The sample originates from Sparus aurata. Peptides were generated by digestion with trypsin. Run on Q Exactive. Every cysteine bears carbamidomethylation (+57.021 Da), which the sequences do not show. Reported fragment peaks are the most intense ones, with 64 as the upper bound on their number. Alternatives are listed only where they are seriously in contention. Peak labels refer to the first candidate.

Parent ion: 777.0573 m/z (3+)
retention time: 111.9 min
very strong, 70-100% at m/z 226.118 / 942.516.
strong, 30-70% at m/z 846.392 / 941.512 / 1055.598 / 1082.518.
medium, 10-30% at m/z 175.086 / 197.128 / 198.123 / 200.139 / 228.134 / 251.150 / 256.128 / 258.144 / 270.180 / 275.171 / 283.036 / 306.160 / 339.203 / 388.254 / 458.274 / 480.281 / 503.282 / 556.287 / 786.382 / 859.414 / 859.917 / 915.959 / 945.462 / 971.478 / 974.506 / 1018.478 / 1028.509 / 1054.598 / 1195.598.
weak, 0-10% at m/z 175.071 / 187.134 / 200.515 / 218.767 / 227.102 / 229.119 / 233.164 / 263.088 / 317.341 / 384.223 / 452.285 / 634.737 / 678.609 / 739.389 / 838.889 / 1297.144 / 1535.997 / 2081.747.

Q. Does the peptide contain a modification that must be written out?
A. No modification to report.

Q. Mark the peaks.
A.
275.171	y2
388.254	y3
503.282	y4
846.392	y8
945.462	y9
1082.518	y10
1195.598	y11
859.414	y15^2
915.959	y16^2
1028.509	y18^2
175.071	b2
258.144	y2-17
971.478	y17-17^2
256.128	b3-18
339.203	PQI internal
859.917	y15^2 iso1

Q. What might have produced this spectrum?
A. SSVPQIFFNNIHVGGNDDLQK - confident
Probable co-eluting peptide: GVINILPGSGALVGQR [z=2] - b3 270.180, b4 384.223, y10 941.512, y11 1054.598